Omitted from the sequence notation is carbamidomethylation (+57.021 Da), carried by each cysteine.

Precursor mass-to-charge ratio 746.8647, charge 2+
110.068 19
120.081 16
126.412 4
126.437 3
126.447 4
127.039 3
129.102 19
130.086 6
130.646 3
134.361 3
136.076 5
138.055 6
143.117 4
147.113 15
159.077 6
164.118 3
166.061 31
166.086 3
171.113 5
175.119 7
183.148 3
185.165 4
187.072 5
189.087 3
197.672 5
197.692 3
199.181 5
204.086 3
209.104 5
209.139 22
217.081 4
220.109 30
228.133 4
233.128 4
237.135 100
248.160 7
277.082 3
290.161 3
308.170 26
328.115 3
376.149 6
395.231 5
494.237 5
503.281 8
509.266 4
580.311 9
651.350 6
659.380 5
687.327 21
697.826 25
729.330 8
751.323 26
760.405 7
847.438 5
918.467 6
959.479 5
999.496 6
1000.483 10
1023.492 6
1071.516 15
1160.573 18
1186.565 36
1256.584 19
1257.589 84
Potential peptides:
1) VHADASNFAANFTK (confidence 99%)
Chemical formula: C66H97N19O21
Monoisotopic mass: 1491.7106 Da
Mass error: +2.8 ppm
Bonds covered: 9 of 13
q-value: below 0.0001
Taxon: Sordaria macrospora
Interpreted peaks:
- y1+, 147.113
- y2+, 248.160
- y3+, 395.231
- y4+, 509.266
- y5+, 580.311
- y6+, 651.350
- y9+, 999.496
- y12+, 1256.584
- b2+, 237.135
- b3+, 308.170
- b5+, 494.237
- y1-H2O+, 129.102
- y1-NH3+, 130.086
- b3-H2O+, 290.161
- a2+, 209.139
- immonium H, 110.068
- immonium F, 120.081

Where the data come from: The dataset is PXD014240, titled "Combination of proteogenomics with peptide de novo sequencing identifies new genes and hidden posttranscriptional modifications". The biological source of the sample is Sordaria macrospora. Sample conditions: strain: R19027 (wild type); genotype: wild type; genome: PRJNA391581; material: mycelium; time: 7 days; medium: BMM liquid medium; method: trypsin digestion, pH 8. Protease: trypsin.